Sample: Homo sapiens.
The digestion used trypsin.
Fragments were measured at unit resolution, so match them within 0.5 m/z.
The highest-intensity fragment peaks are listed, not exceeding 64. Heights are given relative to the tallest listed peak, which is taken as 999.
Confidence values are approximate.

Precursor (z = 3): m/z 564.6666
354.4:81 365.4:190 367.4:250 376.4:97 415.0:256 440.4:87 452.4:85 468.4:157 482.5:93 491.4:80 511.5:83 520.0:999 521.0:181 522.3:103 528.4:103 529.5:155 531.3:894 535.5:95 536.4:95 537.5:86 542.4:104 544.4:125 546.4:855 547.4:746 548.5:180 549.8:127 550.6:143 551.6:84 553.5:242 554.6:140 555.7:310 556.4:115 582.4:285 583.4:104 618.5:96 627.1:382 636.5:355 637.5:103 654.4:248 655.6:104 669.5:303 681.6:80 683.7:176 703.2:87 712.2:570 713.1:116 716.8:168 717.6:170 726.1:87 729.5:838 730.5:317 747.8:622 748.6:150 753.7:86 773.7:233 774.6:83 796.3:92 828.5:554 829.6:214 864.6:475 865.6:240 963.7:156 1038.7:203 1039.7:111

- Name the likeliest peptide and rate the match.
  TPAGLITPIVFNAHIK [confident]

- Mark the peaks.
  y6 2+ 365.4 | b8-H2O 2+ 367.4 | b8 2+ 376.4 | y7 2+ 415.0 | y4 468.4 | b10 2+ 482.5 | y9 2+ 520.0 | y15 3+ 531.3 | b11 2+ 555.7 | y5 582.4 | y5 13C 583.4 | y11 2+ 627.1 | b7 654.4 | b7 13C 655.6 | y12 2+ 683.7 | y13 2+ 712.2 | y6 729.5 | y6 13C 730.5 | y14 2+ 747.8 | b15 2+ 773.7 | y15 2+ 796.3 | y7 828.5 | y7 13C 829.6 | b9 864.6 | b9 13C 865.6 | b10 963.7 | y9 1038.7 | y9 13C 1039.7

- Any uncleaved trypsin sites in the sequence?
  The peptide contains none.

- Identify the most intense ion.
  m/z 520.0 is y9 2+: the last 9 residues (PIVFNAHIK), charge 2+.